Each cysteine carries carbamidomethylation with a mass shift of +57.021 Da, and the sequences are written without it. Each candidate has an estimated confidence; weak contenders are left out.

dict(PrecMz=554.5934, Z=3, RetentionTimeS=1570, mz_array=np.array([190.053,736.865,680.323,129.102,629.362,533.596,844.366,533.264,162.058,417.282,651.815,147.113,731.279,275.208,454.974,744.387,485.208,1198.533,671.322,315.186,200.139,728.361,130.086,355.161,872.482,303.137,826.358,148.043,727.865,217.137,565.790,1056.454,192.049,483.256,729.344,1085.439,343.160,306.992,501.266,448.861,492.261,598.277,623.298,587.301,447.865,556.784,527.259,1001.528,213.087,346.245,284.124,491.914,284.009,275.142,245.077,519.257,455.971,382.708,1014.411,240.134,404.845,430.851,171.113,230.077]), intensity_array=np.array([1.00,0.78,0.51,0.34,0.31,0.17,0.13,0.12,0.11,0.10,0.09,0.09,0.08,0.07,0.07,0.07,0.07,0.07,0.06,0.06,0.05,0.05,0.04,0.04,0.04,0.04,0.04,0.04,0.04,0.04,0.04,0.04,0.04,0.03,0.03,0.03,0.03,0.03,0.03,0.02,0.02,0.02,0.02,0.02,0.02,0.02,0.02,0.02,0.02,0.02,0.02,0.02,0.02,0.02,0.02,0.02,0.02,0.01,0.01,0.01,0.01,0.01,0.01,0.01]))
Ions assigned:
129.102,y1-18
130.086,y1-17
147.113,y1
162.058,a1
171.113,internal-LG
190.053,b1
200.139,internal-AK
213.087,internal-DP
230.077,internal-GGD
245.077,internal-DE
275.142,a2
275.208,y2
284.124,internal-PDA
303.137,b2
315.186,y6^2
343.160,internal-LGGD
346.245,y3
355.161,internal-PDAA
417.282,y4
483.256,internal-PDAAK
492.261,y9-18^2
501.266,y9^2
533.264,precursor-64^3
533.596,precursor-64^3 isotope
556.784,y10-18^2
565.790,y10^2
623.298,y11^2
629.362,y6
651.815,y12^2
671.322,y13-18^2
680.323,y13^2
727.865,y14-18^2
728.361,y14-18^2 isotope
736.865,y14^2
744.387,y7
872.482,y8
1001.528,y9
Peptide call: [Acetyl]-M[Oxidation]LGGDEEKDPDAAKK
Confidence: 99%
Also possible: none close
Mods: acetylation on the N-terminus and oxidation on M1
Elemental formula: C68H112N18O28S
Theoretical neutral mass: 1660.7614 Da
Bond coverage: 13 of 14
Protein match: Complexin-1 (CPLX1, O14810)
Organism: Homo sapiens
Neutral mass: 1660.758 Da
Order not fixed by the main ion series: P10-D11

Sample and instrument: Organism: Homo sapiens. The protein sample was treated with trypsin for digestion. Ion dissociation was performed by HCD.